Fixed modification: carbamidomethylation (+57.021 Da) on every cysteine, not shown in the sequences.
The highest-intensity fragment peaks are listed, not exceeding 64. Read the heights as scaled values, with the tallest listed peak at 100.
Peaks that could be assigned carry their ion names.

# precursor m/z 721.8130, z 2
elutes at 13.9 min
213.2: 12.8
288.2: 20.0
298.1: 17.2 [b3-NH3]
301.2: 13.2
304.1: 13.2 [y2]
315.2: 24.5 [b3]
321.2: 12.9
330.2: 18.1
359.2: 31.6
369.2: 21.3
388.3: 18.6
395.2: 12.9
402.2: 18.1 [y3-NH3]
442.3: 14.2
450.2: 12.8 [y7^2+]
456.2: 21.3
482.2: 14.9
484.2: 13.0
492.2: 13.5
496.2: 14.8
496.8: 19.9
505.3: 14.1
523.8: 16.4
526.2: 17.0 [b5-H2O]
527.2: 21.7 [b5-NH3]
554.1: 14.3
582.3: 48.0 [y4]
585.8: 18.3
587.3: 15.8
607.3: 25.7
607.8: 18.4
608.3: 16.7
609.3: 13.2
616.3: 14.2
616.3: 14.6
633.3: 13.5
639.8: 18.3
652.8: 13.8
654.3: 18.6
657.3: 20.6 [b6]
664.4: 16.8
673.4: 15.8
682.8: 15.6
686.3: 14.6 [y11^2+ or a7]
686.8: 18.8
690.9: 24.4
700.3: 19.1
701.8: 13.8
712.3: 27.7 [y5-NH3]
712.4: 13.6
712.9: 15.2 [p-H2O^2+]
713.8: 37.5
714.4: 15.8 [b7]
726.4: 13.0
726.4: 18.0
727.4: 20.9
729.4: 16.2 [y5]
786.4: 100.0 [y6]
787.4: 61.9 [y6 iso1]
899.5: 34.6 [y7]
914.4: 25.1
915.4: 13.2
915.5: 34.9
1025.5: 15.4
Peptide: ANENDLGFYDER
Conf.: 99%
Modifications: none
Elemental formula: C61H87N17O24
Bonds covered: 6 of 11
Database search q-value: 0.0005
From protein: Protein RCR2 (RCR2, Q03446)
Location: 109-120
Peptide ends: one end was not made by the enzyme
Residues the ladder does not order: A1-E3, N4-D5, Y9-D10, E11-R12

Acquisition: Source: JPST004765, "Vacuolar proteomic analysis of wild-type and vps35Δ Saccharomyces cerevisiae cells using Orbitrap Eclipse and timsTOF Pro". Sample from Saccharomyces cerevisiae. Recorded for this sample: strain: BY4741; material: isolated vacuoles; genotype: vps35 deletion; time: stationary phase. Proteins were cut into peptides with trypsin. Fragment tolerance: 0.5 m/z.